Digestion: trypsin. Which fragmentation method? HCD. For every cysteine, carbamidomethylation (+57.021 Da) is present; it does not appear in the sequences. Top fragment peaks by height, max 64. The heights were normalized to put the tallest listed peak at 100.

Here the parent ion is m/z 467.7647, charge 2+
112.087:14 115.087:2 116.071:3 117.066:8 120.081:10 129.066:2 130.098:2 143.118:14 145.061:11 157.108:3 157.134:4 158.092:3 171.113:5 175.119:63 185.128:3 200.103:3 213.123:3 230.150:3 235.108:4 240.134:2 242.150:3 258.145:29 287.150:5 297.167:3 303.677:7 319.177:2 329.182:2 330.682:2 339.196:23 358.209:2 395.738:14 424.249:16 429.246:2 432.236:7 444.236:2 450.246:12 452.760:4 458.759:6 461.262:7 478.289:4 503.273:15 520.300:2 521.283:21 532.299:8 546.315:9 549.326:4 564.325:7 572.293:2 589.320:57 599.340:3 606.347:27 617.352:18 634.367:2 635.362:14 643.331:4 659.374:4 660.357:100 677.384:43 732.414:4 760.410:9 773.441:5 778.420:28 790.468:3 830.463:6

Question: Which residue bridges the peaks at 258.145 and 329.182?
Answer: For a gap of 71.037, the match is alanine (A), with residue mass 71.037.

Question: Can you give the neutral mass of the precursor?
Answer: 933.515 Da, which is the difference m/z − 1.00728 multiplied by 2.

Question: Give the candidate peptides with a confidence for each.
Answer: SGIAGAFRR
Conf.: firm, 99%

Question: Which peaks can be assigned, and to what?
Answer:
660.357 y6-NH3
175.119 y1
589.320 y5-NH3
677.384 y6
258.145 b3
606.347 y5
339.196 y6++
424.249 y8++
395.738 y7++
143.118 int. GI-CO
112.087 imm(R-NH3)
145.061 b2
120.081 imm(F)
760.410 b8
532.299 y4-NH3
117.066 a2
303.677 y5++
461.262 y3-NH3
432.236 int. GAFR
458.759 p-H2O++
830.463 y8-NH3
773.441 y7-NH3
171.113 int. GI
549.326 y4
732.414 a8
157.134 int. IA-CO
478.289 y3
230.150 a3
185.128 int. IA
158.092 y1-NH3
157.108 y1-H2O
242.150 int. GIA
200.103 int. AGA
790.468 y7
129.066 int. AG
330.682 y6-NH3++
329.182 b4
240.134 b3-H2O

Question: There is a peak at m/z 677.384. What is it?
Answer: The ion y6 accounts for m/z 677.384: the last 6 residues (AGAFRR), charge 1+.

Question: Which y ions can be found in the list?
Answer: y1, y3, y4, y5, y6, y7 and y8.